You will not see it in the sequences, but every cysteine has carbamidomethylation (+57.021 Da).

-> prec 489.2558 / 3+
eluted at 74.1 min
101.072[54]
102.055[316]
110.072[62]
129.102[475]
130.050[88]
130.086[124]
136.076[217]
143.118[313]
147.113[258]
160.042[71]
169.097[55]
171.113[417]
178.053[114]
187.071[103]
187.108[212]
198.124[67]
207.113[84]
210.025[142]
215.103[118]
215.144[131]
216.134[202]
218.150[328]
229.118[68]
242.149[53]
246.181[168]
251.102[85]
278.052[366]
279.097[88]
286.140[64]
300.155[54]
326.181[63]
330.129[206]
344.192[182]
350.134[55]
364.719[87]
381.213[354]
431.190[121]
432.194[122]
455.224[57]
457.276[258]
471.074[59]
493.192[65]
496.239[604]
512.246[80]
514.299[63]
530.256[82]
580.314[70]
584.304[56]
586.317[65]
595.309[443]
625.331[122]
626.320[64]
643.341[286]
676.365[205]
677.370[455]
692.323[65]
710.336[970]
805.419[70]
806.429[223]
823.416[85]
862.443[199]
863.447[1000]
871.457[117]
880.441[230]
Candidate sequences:
1. SKQIEGLDVDYAK (confidence 0.99)
Mods: none | Monoisotopic mass: 1464.7460 Da | Error: -0.3 ppm | Explained intensity: 65% | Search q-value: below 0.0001 | Species: Pseudomonas aeruginosa | Precursor neutral mass: 1464.746 Da | Stretches of unproven order: S1-K2
Fragment matches:
101.072 Q immonium
102.055 E immonium
129.102 y1-H2O
130.086 y1-NH3
136.076 Y immonium
143.118 internal-GL-CO
147.113 y1
171.113 internal-GL
187.071 internal-EG
187.108 internal-DV-CO
198.124 b2-H2O
215.103 internal-DV
216.134 b2
218.150 y2
229.118 internal-LD
242.149 internal-QI
251.102 internal-DY-CO
279.097 internal-DY
286.140 internal-GLD
300.155 internal-IEG
326.181 b3-H2O
330.129 internal-DVD
344.192 b3
350.134 internal-DYA
381.213 y3
457.276 b4
493.192 internal-DVDY
496.239 y4
586.317 b5
595.309 y5
625.331 b6-H2O
626.320 b6-NH3
643.341 b6
692.323 y6-H2O
710.336 y6
823.416 y7
871.457 b8
880.441 y8

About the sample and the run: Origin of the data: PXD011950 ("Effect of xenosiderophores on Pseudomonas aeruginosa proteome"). The analysed material came from Pseudomonas aeruginosa PAO1. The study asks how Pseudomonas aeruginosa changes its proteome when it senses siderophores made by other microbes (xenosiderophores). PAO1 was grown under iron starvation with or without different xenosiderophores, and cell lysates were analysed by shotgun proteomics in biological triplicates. Conditions of this sample: strain: PAO1; material: cell lysate; medium: iron-starvation medium. The digest was prepared with trypsin. The spectra were recorded on Q Exactive.